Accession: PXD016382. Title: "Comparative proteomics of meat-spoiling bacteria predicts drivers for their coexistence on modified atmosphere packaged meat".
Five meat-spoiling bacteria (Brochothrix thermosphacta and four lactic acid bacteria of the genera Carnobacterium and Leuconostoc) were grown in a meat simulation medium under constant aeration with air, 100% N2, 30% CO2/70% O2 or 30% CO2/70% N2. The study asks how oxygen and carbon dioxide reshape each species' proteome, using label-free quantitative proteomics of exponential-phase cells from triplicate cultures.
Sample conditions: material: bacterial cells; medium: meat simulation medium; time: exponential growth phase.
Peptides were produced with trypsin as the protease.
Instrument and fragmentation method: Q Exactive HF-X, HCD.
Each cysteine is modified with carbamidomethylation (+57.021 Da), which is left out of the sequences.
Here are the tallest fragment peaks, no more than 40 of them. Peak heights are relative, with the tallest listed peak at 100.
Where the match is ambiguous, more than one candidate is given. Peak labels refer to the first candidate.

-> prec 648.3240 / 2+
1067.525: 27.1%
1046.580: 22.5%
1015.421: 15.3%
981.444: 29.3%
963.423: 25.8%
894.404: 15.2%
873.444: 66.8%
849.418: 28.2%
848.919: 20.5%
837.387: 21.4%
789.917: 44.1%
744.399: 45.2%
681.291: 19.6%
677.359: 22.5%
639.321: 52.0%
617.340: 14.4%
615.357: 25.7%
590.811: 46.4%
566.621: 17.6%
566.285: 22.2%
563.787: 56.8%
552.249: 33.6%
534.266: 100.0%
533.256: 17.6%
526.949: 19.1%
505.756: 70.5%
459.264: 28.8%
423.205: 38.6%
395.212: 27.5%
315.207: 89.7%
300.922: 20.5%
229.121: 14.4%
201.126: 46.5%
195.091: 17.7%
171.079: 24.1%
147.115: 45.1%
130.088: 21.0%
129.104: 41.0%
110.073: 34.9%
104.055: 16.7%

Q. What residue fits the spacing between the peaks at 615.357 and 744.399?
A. Between the peaks lies a gap of 129.042, matching glutamate (E), for which the residue mass is 129.043.

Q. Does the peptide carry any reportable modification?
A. No, nothing to report.

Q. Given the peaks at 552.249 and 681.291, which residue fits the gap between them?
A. The residue matching the gap of 129.042 is glutamate (E), residue mass 129.043.

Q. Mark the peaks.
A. y1 = 147.115 | y3 = 315.207 | y5 = 459.264 | y7 = 615.357 | y8 = 744.399 | y9 = 873.444 | y10^2 = 505.756 | y11 = 1067.525 | y11^2 = 534.266 | y12^2 = 590.811 | b2 = 229.121 | b4 = 423.205 | b5 = 552.249 | b6 = 681.291 | b8 = 837.387 | b9 = 894.404 | b10 = 981.444 | y1-H2O = 129.104 | y1-NH3 = 130.088 | b10-H2O = 963.423 | a2 = 201.126 | a4 = 395.212 | p-H2O^2 = 639.321 | internal GH = 195.091 | Imm-H = 110.073

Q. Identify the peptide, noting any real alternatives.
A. DLGHEEGVGSPAK
How sure: 0.99

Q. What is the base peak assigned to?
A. The signal at m/z 534.266 is annotated y11^2: the last 11 residues (GHEEGVGSPAK), charge 2+.

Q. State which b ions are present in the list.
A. b2, b4, b5, b6, b8, b9 and b10.

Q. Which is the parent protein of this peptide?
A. DNA-binding response regulator (CKN69_01400, A0A2R7ZYJ2, Carnobacterium divergens), residues 122 to 134.